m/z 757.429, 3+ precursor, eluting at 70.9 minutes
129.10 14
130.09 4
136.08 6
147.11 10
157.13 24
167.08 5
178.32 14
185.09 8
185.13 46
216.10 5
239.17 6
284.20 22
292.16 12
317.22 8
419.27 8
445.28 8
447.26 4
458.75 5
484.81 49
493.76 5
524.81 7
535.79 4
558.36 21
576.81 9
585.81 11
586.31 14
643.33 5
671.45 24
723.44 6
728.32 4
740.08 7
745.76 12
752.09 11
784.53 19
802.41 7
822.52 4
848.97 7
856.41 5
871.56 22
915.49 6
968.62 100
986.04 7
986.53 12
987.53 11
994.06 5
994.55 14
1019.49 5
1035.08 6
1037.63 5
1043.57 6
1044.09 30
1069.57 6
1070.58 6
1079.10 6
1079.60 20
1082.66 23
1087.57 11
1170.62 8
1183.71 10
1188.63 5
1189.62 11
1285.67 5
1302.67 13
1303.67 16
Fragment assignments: 129.10 y1-H2O, 130.09 y1-NH3, 136.08 Imm-Y, 147.11 y1, 157.13 a2, 167.08 int PS-H2O, 185.09 int PS, 185.13 b2, 216.10 int TN, 284.20 b3, 292.16 int YK, 317.22 y3, 419.27 a4, 445.28 y4, 447.26 b4, 484.81 y9++, 493.76 b9++, 535.79 b10-NH3++, 558.36 y5, 585.81 b11-H2O++, 586.31 b11-H2O++ isotope, 643.33 b12-NH3++, 671.45 y6, 784.53 y7, 871.56 y8, 915.49 b8, 968.62 y9, 986.53 b9, 994.06 y18++, 1035.08 y19-NH3++, 1043.57 y19++, 1069.57 b10-H2O, 1070.58 y20-NH3++, 1079.10 y20++, 1082.66 y10, 1087.57 b10, 1170.62 b11-H2O, 1183.71 y11, 1188.63 b11, 1302.67 b12, 1303.67 b12 isotope
Assignment: IAVYKPQDATTNPSLILQAVK
Posterior probability: 99%
Other possibilities: n/a
Modifications: none
Chemical formula: C103H172N26O31
Monoisotopic mass: 2269.2682 Da
Cleavages seen: 16 of 20
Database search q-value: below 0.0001
Measured neutral mass: 2269.265 Da
Cleavage: one end was not made by the enzyme
Order taken from the database: K5-D8, A19-V20

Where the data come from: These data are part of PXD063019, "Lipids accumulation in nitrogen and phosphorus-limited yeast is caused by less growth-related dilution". The study's record names Yarrowia lipolytica and Rhodotorula toruloides. The sample: strain: IFO0880; material: cells; method: label-free data-dependent acquisition, Orbitrap Fusion Lumos. Digestion enzyme: trypsin. MS/MS fragmentation: HCD.